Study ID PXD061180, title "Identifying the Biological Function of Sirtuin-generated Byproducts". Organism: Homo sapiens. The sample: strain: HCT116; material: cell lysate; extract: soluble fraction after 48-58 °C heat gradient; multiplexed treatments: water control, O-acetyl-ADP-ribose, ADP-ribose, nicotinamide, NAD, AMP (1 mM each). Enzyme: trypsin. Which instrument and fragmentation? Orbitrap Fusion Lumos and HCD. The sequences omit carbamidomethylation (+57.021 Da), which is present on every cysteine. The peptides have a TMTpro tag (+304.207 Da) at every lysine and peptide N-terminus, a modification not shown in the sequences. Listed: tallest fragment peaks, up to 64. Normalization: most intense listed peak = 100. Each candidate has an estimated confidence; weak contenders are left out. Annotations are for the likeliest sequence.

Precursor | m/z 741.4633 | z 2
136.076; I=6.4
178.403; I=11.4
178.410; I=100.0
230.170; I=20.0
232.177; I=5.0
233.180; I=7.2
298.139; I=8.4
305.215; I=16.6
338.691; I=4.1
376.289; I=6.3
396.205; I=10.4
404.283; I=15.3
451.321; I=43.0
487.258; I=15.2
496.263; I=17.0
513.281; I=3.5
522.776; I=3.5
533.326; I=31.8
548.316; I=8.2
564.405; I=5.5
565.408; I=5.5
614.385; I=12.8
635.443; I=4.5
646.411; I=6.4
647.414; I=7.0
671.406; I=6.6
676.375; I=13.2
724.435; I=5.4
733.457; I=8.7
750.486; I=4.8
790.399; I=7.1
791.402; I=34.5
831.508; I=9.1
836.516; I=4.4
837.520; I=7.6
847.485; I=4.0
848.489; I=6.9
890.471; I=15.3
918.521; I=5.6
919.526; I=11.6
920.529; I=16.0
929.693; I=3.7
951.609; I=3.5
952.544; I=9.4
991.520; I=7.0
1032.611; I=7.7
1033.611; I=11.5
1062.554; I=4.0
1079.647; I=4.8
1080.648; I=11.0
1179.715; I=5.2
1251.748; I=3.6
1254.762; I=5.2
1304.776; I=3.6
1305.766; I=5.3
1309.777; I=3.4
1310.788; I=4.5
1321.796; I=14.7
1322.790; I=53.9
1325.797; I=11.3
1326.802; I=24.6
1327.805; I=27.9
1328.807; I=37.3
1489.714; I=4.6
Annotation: 451.321 -> y1 +K, 564.405 -> y2 +I, 635.443 -> y3 +A, 836.516 -> y5 +SN, 404.283 -> b1 +V, 533.326 -> b2 +E, 646.411 -> b3 +I, 847.485 -> b5 +SN, 918.521 -> b6 +A, 376.289 -> a1, 305.215 -> tag ion
Rank 1: VEISNAIK [0.98]
Formula: C54[13C]14H118N12[15N]4O19; Monoisotopic mass: 1480.9110 Da; Precursor error: +0.7 ppm; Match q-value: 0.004; Protein match: Nuclear autoantigen Sp-100 (SP100, P23497); Residues: 62-69; Organism: Homo sapiens; Residues whose order the peaks leave open: S4-N5